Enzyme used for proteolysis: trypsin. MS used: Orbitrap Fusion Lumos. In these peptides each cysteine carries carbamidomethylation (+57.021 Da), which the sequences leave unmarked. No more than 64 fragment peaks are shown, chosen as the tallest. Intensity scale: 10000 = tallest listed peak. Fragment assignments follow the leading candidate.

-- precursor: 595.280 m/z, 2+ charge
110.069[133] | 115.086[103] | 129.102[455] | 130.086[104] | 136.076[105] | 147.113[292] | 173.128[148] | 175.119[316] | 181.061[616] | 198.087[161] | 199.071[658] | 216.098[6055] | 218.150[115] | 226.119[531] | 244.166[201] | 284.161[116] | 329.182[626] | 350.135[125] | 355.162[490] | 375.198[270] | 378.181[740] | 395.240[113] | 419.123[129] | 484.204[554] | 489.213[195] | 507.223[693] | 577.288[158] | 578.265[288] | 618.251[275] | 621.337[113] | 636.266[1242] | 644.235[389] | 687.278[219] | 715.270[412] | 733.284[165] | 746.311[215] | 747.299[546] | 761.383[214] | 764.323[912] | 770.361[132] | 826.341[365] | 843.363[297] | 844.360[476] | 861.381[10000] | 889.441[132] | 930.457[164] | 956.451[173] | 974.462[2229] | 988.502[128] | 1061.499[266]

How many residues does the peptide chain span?
Its length is 10 residues.

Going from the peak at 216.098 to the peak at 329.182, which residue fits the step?
Gap: 113.084 | Match: leucine or isoleucine (L/I) | Residue mass: 113.084

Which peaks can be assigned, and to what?
- 147.113: y1
- 218.150: y2
- 378.181: y3
- 507.223: y4
- 636.266: y5
- 764.323: y6
- 861.381: y7
- 974.462: y8
- 216.098: b2
- 329.182: b3
- 129.102: y1-H2O
- 130.086: y1-NH3
- 489.213: y4-H2O
- 618.251: y5-H2O
- 746.311: y6-H2O
- 747.299: y6-NH3
- 843.363: y7-H2O
- 956.451: y8-H2O
- 198.087: b2-H2O
- 199.071: b2-NH3
- 226.119: int PQ
- 355.162: int PQE
- 419.123: int EEC
- 484.204: int PQEE
- 644.235: int PQEEC
- 715.270: int PQEECA

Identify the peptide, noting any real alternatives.
1. SQLPQEECAK | 99%